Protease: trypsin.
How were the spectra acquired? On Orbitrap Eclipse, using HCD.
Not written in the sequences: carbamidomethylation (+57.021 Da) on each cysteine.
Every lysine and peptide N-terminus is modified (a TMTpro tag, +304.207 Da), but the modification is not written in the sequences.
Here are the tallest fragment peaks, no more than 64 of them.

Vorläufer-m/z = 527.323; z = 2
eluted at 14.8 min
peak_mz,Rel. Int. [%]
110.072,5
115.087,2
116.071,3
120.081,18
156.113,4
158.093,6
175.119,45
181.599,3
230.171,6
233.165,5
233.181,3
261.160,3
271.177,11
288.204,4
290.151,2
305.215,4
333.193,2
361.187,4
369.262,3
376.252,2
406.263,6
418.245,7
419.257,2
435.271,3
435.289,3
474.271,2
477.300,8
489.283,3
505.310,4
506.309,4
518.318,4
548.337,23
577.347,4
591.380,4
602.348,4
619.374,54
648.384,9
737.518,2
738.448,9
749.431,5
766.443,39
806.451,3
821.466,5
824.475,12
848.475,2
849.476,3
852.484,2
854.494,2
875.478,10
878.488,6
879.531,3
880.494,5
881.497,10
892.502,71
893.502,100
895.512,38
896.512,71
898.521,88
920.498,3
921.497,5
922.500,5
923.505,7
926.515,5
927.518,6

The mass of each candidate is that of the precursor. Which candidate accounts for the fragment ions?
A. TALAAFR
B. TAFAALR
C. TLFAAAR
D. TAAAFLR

Option D, TAAAFLR. Matched b and y ions stand at 6 for A, 8 for B, 4 for C and 12 for D.

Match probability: 0.99
Fragment matches: 120.081 is immonium F, 158.093 is y1-NH3, 175.119 is y1, 271.177 is y2-NH3, 288.204 is y2, 290.151 is AAF internal, 305.215 is intact tag, 361.187 is AAAF internal, 406.263 is b1, 418.245 is y3-NH3, 435.271 is y3, 477.300 is b2, 489.283 is y4-NH3, 506.309 is y4, 518.318 is precursor-H2O++, 548.337 is b3, 577.347 is y5, 591.380 is a4, 619.374 is b4, 648.384 is y6, 738.448 is a5, 766.443 is b5, 879.531 is b6